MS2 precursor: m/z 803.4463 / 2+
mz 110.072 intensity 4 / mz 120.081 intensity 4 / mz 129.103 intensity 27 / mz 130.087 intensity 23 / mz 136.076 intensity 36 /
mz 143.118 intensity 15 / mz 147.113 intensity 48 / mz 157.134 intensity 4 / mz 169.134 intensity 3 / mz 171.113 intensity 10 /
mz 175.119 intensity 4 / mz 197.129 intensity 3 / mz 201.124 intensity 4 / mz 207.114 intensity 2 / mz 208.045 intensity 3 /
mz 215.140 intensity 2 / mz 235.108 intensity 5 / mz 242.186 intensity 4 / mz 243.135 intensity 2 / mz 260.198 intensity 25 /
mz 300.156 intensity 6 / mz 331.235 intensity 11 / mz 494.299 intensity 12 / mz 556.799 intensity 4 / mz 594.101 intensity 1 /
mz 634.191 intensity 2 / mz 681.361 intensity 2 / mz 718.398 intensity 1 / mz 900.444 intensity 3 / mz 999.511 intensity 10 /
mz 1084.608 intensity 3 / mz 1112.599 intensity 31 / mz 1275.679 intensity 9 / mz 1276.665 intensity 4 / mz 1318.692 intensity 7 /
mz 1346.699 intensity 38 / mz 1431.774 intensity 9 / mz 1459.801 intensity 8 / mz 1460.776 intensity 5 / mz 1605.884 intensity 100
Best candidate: GIEISERDVIYAIK (prob. 0.99)
Modified residues: none
Explained intensity: 86%
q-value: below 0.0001
Source protein: PhoH-like protein (phoH, P46343)
Location: 73-86
Protein's organism: Bacillus subtilis
Precursor neutral mass: 1604.878 Da
Order not fixed by the main ion series: G1-I2, I4-D8
Peak identities:
| m/z | ion |
|---|---|
| 129.103 | y1-H2O |
| 130.087 | y1-NH3 |
| 136.076 | imm Y |
| 143.118 | a2 |
| 147.113 | y1 |
| 171.113 | b2 |
| 201.124 | internal IS |
| 207.114 | internal YA-CO |
| 215.140 | internal IE-CO |
| 235.108 | internal YA |
| 242.186 | y2-H2O |
| 243.135 | internal IE |
| 260.198 | y2 |
| 300.156 | b3 |
| 331.235 | y3 |
| 494.299 | y4 |
| 556.799 | b10(2+) |
| 718.398 | y12(2+) |
| 900.444 | b8 |
| 999.511 | b9 |
| 1084.608 | a10 |
| 1112.599 | b10 |
| 1346.699 | b12 |
| 1605.884 | parent |

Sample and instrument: organism=Bacillus subtilis subsp. subtilis str. 168. The protein sample was treated with trypsin for digestion. The mass spectrometer used for acquisition was Q Exactive.